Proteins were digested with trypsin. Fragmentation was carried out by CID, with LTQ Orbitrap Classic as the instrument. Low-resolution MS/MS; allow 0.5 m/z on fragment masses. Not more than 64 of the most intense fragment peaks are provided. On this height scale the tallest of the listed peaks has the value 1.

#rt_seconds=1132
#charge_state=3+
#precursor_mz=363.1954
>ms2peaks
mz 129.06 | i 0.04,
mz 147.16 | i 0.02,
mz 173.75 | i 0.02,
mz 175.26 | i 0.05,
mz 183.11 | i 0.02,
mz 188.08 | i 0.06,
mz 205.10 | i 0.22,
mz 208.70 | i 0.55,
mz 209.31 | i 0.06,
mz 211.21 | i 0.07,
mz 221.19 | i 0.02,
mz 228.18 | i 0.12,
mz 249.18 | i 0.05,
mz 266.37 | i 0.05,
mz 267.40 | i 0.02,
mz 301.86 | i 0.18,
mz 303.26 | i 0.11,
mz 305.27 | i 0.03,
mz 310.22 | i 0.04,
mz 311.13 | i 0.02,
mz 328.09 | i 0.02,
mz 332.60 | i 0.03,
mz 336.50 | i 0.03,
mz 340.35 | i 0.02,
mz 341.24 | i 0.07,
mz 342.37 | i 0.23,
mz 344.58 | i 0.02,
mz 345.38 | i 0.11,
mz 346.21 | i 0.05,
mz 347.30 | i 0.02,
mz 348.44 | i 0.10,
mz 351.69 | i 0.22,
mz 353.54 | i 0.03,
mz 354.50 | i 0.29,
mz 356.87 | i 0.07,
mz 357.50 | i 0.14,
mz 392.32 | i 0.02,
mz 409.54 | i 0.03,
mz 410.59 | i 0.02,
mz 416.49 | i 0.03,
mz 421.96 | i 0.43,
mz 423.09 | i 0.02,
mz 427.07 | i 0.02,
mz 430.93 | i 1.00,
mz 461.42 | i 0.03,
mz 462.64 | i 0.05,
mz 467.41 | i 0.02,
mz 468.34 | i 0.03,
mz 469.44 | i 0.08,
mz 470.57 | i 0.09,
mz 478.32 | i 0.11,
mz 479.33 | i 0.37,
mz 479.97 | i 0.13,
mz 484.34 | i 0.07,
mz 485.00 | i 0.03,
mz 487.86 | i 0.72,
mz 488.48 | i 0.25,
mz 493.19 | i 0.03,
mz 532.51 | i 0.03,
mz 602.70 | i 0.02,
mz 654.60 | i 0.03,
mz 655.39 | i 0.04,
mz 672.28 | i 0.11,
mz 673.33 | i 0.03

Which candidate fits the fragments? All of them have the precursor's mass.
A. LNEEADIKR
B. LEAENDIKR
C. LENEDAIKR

The answer is LNEEADIKR, option A. Count of matched b and y ions: 12 for A, 8 for B and 10 for C.

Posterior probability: 99%
Fragment assignments:
175.26	y1
208.70	y3++
228.18	b2
266.37	y4++
301.86	y5++
303.26	y2
421.96	y7-H2O++
430.93	y7++
487.86	y8++
672.28	b6
673.33	b6 isotope